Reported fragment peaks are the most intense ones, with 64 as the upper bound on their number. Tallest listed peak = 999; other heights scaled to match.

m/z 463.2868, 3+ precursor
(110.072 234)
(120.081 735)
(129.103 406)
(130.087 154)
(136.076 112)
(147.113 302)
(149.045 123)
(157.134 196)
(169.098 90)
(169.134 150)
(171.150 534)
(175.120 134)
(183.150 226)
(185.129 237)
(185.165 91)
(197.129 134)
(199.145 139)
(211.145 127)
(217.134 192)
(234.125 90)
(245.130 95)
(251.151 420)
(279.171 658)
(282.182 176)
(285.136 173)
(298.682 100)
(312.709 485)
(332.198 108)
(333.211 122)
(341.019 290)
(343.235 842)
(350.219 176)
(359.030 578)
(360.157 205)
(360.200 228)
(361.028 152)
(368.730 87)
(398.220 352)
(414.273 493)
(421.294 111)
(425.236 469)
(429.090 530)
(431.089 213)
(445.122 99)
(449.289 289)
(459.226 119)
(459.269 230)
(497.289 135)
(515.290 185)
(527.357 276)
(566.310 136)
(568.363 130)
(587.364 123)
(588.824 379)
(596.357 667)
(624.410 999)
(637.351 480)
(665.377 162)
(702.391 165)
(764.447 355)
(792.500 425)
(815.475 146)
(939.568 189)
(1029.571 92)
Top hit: VVLHFPAPLAPVK
Conf.: very strong, 99%
Modifications: none
Molecular formula: C69H110N16O14
Error: -0.1 ppm
Share of listed intensity explained: 62%
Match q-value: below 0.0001
Interpreted peaks: 147.113 (y1+), 343.235 (y3+), 414.273 (y4+), 527.357 (y5+), 624.410 (y6+), 312.709 (y6++), 792.500 (y8+), 939.568 (y9+), 199.145 (b2+), 449.289 (b4+), 596.357 (b5+), 298.682 (b5++), 764.447 (b7+), 129.103 (y1-H2O+), 130.087 (y1-NH3+), 171.150 (a2+), 421.294 (a4+), 568.363 (a5+), 157.134 (internal LA-CO), 169.098 (internal PA), 169.134 (internal PV-CO), 183.150 (internal PL-CO), 185.129 (internal LA), 197.129 (internal PV), 211.145 (internal PL), 217.134 (internal FP-CO), 245.130 (internal FP), 251.151 (internal LH), 282.182 (internal APL), 285.136 (internal HF), 350.219 (internal VLH), 398.220 (internal LHF), 497.289 (internal VLHF), 110.072 (imm. H), 120.081 (imm. F)

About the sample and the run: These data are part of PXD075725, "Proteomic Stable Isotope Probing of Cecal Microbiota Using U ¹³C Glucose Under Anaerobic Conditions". Experimental condition: organism: mouse cecal microbiota; treatment: 100% U-13C glucose labelling; medium: deoxygenated M9 medium with 0.3 g/L sodium thioglycolate; setting: anaerobic incubation. The digesting enzyme was trypsin. How were the spectra acquired? On Orbitrap Fusion Lumos, using HCD.